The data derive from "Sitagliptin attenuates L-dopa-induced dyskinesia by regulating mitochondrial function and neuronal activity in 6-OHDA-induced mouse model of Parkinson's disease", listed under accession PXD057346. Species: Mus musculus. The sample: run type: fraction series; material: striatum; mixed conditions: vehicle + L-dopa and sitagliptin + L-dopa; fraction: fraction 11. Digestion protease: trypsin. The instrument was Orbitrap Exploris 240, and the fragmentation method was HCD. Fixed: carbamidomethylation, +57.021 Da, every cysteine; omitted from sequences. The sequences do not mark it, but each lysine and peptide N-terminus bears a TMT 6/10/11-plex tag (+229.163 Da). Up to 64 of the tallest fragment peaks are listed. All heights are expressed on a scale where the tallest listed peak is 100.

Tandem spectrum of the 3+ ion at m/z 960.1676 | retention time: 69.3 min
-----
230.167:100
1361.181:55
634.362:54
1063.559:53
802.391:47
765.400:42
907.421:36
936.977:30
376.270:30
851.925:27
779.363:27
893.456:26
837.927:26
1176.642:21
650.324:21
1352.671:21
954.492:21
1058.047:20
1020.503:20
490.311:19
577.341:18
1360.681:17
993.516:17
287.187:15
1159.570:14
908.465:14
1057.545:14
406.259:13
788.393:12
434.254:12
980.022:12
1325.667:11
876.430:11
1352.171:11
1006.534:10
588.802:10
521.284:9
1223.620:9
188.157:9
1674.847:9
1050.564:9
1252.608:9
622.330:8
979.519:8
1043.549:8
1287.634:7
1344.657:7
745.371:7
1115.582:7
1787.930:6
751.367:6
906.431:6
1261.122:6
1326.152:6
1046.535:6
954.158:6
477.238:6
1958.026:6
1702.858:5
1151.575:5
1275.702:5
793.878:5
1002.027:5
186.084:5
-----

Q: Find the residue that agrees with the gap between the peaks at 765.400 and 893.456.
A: The gap equals 128.056 and corresponds to glutamine (Q), which has a residue mass of 128.059.

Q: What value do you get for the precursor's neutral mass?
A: 2877.481 Da, calculated as (m/z − 1.00728) × 3.

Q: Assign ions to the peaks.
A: 376.270: y1 +K | 490.311: y2 +N | 577.341: y3 +S | 634.362: y4 +G | 765.400: y5 +M | 893.456: y6 +Q | 1006.534: y7 +L | 1063.559: y8 +G | 1176.642: y9 +I | 1275.702: y10 +V | 1050.564: y17(2+) | 287.187: b1 +G | 434.254: b2 +F | 521.284: b3 +S | 650.324: b4 +E | 779.363: b5 +E | 907.421: b6 +Q | 1020.503: b7 +L | 588.802: b8(2+) +R | 745.371: b11(2+) +QGQ | 802.391: b12(2+) +N | 1702.858: b13 +V | 851.925: b13(2+) | 908.465: b14(2+) +I | 936.977: b15(2+) +G | 993.516: b16(2+) +L | 1057.545: b17(2+) +Q | 1151.575: b19(2+) +MG | 876.430: y6-NH3 | 1046.535: y8-NH3 | 1159.570: b8-NH3 | 1287.634: b9-NH3 | 1344.657: b10-NH3 | 793.878: b12-NH3(2+) | 406.259: a2 | 622.330: a4 | 751.367: a5 | 1674.847: a13 | 954.158: precursor-H2O(3+) | 954.492: precursor-NH3(3+) | 186.084: int(QG) | 230.167: tag ion | 1058.047: b17(2+) M+1

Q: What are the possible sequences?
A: GFSEEQLRQGQNVIGLQMGSNK
How sure: 0.99

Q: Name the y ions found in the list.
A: y1, y2, y3, y4, y5, y6, y7, y8, y9, y10 and y17.

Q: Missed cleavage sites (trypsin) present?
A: 1, after R8.

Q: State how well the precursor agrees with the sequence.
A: The error is -12.6 ppm, given a calculated m/z of 960.1797.

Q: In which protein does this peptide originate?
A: Transgelin-3 (Tagln3, Q9R1Q8), residues 161 to 182.